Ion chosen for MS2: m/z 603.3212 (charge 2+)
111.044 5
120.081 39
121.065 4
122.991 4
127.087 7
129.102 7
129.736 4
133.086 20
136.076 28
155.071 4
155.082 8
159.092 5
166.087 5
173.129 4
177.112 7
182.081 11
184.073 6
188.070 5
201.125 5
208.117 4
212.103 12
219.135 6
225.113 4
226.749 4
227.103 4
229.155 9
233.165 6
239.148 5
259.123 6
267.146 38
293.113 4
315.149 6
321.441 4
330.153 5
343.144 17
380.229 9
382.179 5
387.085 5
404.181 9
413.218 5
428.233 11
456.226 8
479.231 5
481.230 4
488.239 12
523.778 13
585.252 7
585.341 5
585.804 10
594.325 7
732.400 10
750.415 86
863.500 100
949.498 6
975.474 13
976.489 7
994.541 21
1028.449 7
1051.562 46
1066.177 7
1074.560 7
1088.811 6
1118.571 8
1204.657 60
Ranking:
- GPGMIFSREVL [secure]
Modifications: none
Explained intensity: 50%
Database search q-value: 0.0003
From protein: Chondroitin sulfate synthase 3 (CHSY3, Q70JA7)
Residues the ladder does not order: G1-P2, F6-E9, V10-L11
Annotated peaks: 120.081 -> Imm-F; 127.087 -> a2; 155.082 -> b2; 212.103 -> b3; 315.149 -> a4; 343.144 -> b4; 428.233 -> a5; 456.226 -> b5; 479.231 -> b9-H2O++; 488.239 -> b9++; 585.341 -> y5-H2O; 732.400 -> y6-H2O; 750.415 -> y6; 863.500 -> y7; 975.474 -> b9; 994.541 -> y8; 1051.562 -> y9

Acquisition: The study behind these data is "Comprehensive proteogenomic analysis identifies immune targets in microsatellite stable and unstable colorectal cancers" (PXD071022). The material is from Homo sapiens. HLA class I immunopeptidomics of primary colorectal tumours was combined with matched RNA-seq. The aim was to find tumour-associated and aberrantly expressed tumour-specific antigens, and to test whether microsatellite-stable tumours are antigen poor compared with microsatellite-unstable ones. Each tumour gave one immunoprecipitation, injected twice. The sample: material: primary tumor tissue (colon); clinical group: colorectal adenocarcinoma; extract: HLA class I peptides (W6/32 immunoprecipitation). These are peptides measured without any protease digest. Data were collected on Orbitrap Ascend.